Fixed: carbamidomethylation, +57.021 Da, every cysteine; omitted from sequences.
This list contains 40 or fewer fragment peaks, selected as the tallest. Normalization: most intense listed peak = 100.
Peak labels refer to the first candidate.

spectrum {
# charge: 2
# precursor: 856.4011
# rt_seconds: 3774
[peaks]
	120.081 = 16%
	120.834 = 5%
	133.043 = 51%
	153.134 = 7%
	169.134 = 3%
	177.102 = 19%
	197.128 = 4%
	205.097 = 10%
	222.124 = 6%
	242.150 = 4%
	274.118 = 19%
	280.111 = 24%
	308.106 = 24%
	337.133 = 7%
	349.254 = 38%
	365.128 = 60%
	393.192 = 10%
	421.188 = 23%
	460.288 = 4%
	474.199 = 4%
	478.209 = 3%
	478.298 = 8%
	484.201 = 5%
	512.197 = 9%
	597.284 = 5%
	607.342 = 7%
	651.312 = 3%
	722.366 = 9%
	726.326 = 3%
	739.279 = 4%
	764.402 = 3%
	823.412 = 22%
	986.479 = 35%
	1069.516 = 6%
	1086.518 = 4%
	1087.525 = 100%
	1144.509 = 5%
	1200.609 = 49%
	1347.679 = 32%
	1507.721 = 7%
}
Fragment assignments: y1 +K[Label:13C(6)] 153.134; y3 +PV 349.254; y4 +E 478.298; y5 +E 607.342; y6 +D 722.366; y7 +T 823.412; y8 +Y 986.479; y9 +T 1087.525; y10 +I 1200.609; y11 +F 1347.679; y12 +C 1507.721; b2 +GF 205.097; b3 +C 365.128; b4 +F 512.197; b6 +IT 726.326; y4-H2O 460.288; y9-H2O 1069.516; a2 177.102; a3 337.133; a4 484.201; internal-PV-CO 169.134; internal-PV 197.128; internal-FC-CO 280.111; internal-FC 308.106; internal-CFI 421.188; immonium F 120.081; immonium C(cam) 133.043
Likeliest peptide: GFCFITYTDEEPVK[Label:13C(6)]
Probability correct: 99%
PTMs: a heavy SILAC label on K14; Elemental formula: C72[13C]6H112N16O25S; Monoisotopic mass: 1710.7907 Da; Explained intensity: 89%; Cleavages seen: 11 of 13; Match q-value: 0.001; Source protein: Heterogeneous nuclear ribonucleoprotein D-like (HNRNPDL, O14979); Precursor neutral mass: 1710.788 Da; Residues whose order the peaks leave open: G1-F2, P12-V13

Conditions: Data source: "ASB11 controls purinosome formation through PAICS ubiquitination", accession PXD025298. Species sampled: Homo sapiens. Conditions of this sample: material: kidney cells; treatment: proteasome inhibitor MG132; dose: 1 mM; time: 16 hours; medium: SILAC DMEM with 10% dialyzed fetal bovine serum; extract: K-ε-GG ubiquitin remnant peptide enrichment; method: SILAC (heavy Arg10/Lys6 vs light), Orbitrap Elite; silac mix: ASB11 overexpression (heavy) vs empty vector (light). Digestion enzyme: trypsin. Method used for fragmentation: HCD.